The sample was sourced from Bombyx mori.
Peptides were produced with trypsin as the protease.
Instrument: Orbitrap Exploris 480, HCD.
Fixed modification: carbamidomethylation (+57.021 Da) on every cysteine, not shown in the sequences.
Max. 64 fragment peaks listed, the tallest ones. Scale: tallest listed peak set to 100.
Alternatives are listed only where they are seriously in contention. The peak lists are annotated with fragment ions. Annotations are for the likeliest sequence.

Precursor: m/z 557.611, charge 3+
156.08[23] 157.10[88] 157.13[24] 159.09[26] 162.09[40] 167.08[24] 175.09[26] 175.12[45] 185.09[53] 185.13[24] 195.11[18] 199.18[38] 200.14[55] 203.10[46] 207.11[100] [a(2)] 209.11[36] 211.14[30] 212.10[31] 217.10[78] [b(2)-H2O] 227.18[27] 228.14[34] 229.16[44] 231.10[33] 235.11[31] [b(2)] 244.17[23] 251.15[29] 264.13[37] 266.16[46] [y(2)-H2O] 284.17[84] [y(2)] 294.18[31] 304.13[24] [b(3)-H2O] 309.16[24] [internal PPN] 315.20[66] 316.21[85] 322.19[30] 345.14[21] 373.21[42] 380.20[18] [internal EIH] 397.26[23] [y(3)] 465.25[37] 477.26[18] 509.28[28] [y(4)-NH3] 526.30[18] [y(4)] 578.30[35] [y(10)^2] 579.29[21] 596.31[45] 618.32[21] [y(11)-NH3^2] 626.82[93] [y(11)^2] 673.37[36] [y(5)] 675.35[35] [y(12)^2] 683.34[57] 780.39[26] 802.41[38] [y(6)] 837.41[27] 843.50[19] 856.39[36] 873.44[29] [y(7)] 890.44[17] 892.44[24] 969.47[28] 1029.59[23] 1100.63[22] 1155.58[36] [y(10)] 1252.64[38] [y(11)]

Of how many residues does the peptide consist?
It contains 15 residues.

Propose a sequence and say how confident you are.
FSSPPPNAAEFEIHK (firm)